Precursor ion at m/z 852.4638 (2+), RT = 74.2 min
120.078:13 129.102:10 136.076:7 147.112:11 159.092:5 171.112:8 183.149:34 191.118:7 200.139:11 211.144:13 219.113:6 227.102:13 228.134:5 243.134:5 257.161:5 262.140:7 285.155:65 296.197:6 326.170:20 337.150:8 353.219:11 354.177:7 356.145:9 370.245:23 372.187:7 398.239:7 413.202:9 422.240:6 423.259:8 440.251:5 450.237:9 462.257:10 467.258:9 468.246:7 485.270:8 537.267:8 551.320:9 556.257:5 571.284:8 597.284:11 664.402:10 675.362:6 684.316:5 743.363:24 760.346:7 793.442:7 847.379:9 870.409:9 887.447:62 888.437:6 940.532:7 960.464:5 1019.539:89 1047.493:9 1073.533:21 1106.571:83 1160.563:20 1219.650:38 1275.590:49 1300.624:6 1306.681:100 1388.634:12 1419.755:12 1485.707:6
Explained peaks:
147.112,y_1
423.259,y_3
551.320,y_4
664.402,y_5
793.442,y_6
1019.539,y_8
1106.571,y_9
1219.650,y_10
1306.681,y_11
171.112,b_2
285.155,b_3
398.239,b_4
485.270,b_5
129.102,y_1-18
467.258,b_5-18
468.246,b_5-17
257.161,a_3
370.245,a_4
200.139,internal NI-28
227.102,internal PE
228.134,internal NI
243.134,internal EL
356.145,internal PEE
372.187,internal GNIS
597.284,internal PEELQ
760.346,internal PEELQY
136.076,Imm-Y
Top hit: LGNISLSPEELQYLK [confident]
Error: -0.6 ppm; Share of listed intensity explained: 55%; Cleavages seen: 11 of 14; From protein: nicotinate phosphoribosyltransferase (SMACR_01330, A0A8S8ZW58); Observed mass: 1702.913 Da; Order taken from the database: L1-G2, P8-E9, Y13-L14
Apparently also in the isolation window: FAPLNSWPDNVSLDK [z=2] - b_2 219.113, y_2 262.140, y_4 462.257, y_6 675.362, y_8 887.447, y_10 1160.563

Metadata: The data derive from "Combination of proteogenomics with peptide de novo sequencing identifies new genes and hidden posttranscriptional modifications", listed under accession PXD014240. Biological source: Sordaria macrospora. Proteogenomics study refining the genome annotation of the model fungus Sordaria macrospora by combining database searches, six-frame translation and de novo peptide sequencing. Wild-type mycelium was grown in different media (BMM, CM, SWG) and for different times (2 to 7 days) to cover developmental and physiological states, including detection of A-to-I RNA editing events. Conditions of this sample: strain: R19027 (wild type); genotype: wild type; genome: PRJNA391581; material: mycelium; time: 7 days; medium: BMM liquid medium; method: trypsin digestion, pH 8. Protease for the digest: trypsin.